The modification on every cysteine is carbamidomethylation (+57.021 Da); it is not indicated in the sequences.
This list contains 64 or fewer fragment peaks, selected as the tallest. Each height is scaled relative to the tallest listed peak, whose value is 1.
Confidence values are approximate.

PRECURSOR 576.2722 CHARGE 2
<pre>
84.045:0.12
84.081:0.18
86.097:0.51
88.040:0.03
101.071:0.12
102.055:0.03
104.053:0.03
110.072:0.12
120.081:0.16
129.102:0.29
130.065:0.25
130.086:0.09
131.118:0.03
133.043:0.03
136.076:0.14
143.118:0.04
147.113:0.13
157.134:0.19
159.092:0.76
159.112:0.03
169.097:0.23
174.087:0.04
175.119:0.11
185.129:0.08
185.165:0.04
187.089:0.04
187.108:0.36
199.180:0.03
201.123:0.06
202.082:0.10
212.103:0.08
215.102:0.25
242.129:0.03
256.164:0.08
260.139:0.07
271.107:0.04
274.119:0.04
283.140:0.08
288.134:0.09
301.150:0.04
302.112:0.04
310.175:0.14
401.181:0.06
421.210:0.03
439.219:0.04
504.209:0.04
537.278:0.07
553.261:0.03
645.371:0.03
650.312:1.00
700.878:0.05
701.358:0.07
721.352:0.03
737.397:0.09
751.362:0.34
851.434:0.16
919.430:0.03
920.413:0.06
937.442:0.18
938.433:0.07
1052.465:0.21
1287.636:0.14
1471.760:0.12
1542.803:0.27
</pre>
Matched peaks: y1+ (147.113), y2+ (310.175), y3+ (439.219), y4+ (553.261), y5+ (650.312), y6+ (751.362), y7+ (937.442), y8+ (1052.465), b2+ (215.102), b3+ (401.181), y1-H2O+ (129.102), y1-NH3+ (130.086), y3-H2O+ (421.210), y7-H2O+ (919.430), y7-NH3+ (920.413), a2+ (187.108), internal PN (212.103), internal WT-CO (260.139), internal DW-CO (274.119), internal WT (288.134), internal DW (302.112), internal PNEY (504.209), imm. E-H2O (84.045), imm. K-NH3 (84.081), imm. D (88.040), imm. E (102.055), imm. Y (136.076), imm. W (159.092)
Ranking: {"VDWTPNEYK": "99%"}
Chemical formula: C53H74N12O17
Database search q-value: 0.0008
Taxon: Nematostella vectensis
Termini: one end was not made by the enzyme
Order not fixed by the main ion series: none

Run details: Sampled organism(s): Nematostella vectensis. Proteins were proteolysed with trypsin. Instrument of acquisition: Q Exactive. Multiply charged fragments may be listed at their singly charged m/z, since the data were charge-deconvoluted.